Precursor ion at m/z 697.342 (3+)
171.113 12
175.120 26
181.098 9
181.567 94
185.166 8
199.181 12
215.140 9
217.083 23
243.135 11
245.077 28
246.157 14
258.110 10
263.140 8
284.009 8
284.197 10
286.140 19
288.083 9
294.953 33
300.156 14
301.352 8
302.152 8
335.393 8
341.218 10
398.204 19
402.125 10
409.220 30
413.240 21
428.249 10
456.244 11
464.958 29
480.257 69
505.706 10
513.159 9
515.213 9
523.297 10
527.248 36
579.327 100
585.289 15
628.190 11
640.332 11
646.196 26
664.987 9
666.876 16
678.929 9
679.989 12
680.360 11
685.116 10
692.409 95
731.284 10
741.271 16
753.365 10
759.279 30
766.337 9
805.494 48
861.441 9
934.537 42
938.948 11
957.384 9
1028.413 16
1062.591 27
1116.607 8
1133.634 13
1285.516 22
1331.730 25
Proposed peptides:
  DEGGN[Deamidated]GDIPTAQELLVAYAR | 0.90
Modified residues: deamidation on N5 | Molecular formula: C89H140N24O34 | Calculated monoisotopic mass: 2088.9964 Da | Share of listed intensity explained: 65% | Cleavages seen: 13 of 19 | Observed mass: 2089.004 Da | Residues whose order the peaks leave open: D1-E2, G3-D7, P9-T10
Peak assignments:
| m/z | ion |
|---|---|
| 175.120 | y1 |
| 246.157 | y2 |
| 409.220 | y3 |
| 480.257 | y4 |
| 579.327 | y5 |
| 692.409 | y6 |
| 805.494 | y7 |
| 934.537 | y8 |
| 1062.591 | y9 |
| 1133.634 | y10 |
| 1331.730 | y12 |
| 245.077 | b2 |
| 646.196 | b7 |
| 759.279 | b8 |
| 957.384 | b10 |
| 1028.413 | b11 |
| 1285.516 | b13 |
| 1116.607 | y10-17 |
| 513.159 | b6-18 |
| 628.190 | b7-18 |
| 741.271 | b8-18 |
| 217.083 | a2 |
| 731.284 | a8 |
| 171.113 | int VA |
| 215.140 | int EL-28 |
| 243.135 | int EL |
| 258.110 | int QE |
| 284.197 | int LVA |
| 286.140 | int GDI |
| 288.083 | int N[Deamidated]GD |
| 398.204 | int PTAQ |
| 527.248 | int PTAQE |
| 640.332 | int PTAQEL |

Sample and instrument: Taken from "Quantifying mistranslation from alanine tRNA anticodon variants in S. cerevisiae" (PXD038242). The sample under study is from Saccharomyces cerevisiae. Conditions of this sample: material: cells; medium: medium lacking leucine and uracil. Digestion of the proteins employed trypsin. Measured on Orbitrap Eclipse (HCD).